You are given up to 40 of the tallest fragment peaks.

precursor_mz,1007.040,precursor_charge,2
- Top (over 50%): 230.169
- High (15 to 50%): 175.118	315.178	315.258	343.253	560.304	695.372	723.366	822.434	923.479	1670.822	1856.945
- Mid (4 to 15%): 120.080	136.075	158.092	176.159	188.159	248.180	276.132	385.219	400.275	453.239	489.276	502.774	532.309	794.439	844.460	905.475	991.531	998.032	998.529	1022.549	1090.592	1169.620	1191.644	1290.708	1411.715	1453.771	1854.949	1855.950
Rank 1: [TMT6plex]-IGC[Carbamidomethyl]YVTVFQNISNLR
Probability: 99%
Calculated monoisotopic mass: 2012.0716 Da; Explained intensity: 83%; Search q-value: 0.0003; Protein match: Bridging integrator 2 (Bin2, D3Z6Q9); Position in protein: 203-217; Measured neutral mass: 2012.065 Da
Peaks accounted for: cleaved tag = 230.169 | b1 = 343.253 | a1 = 315.258 | y1 = 175.118 | y14 = 1670.822 | b4 = 723.366 | b3 = 560.304 | b6 = 923.479 | b5 = 822.434 | a4 = 695.372 | b7 = 1022.549 | b2 = 400.275 | y10 = 1191.644 | a3 = 532.309 | p-NH3++ = 998.529 | immonium F = 120.080 | a5 = 794.439 | y9 = 1090.592 | y8 = 991.531 | b6-H2O = 905.475 | immonium Y = 136.075 | b8 = 1169.620 | y3-NH3 = 385.219 | y4 = 489.276 | y12 = 1453.771 | y11 = 1290.708 | internal FQ = 276.132 | y1-NH3 = 158.092 | p-H2O++ = 998.032 | y7 = 844.460 | b10 = 1411.715

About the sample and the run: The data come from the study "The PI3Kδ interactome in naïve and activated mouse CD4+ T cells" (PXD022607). organism=Mus musculus. Sample conditions: material: CD4+ T cell blasts; extract: streptavidin affinity purification; mixed: p110δ-AviTag vs control pull-down, unstimulated vs TCR-stimulated. The digest was prepared with trypsin. The peptide ions were fragmented by HCD; the mass spectrometer was Q Exactive Plus.